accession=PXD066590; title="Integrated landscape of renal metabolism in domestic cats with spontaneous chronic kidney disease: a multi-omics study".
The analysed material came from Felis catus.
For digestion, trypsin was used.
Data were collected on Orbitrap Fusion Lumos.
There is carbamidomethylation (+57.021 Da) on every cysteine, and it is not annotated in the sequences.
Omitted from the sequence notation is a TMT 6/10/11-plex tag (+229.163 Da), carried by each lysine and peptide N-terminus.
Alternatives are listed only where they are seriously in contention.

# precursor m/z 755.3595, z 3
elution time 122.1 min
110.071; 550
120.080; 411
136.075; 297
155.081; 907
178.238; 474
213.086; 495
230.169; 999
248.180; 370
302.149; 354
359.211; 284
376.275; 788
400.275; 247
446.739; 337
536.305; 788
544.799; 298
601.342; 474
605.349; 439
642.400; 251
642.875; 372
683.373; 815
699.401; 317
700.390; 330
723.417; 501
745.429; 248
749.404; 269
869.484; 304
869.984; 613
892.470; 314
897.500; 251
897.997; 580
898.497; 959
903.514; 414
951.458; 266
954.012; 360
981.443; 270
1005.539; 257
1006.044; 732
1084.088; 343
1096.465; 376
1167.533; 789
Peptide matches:
- EVFSGSDTDPDMAFCK (0.99)
Modifications: only the fixed ones; Molecular formula: C92[13C]8H152N20[15N]2O33S2; Calculated mass: 2263.0543 Da; Precursor error: +1.1 ppm; Source protein: procollagen-lysine 5-dioxygenase (PLOD3, A0ABI7W8X2); Position in protein: 544-559; Taxon: Felis catus; Observed mass: 2263.057 Da; Residues the ladder does not order: V2-F3, S4-G5, S6-D7, T8-D9, P10-A13
Fragment ions: y1 = 376.275, y2 = 536.305, y3 = 683.373, b1 = 359.211, b3 = 605.349, b5 = 749.404, b7 = 951.458, b9 = 1167.533, imm. F = 120.080, intact tag = 230.169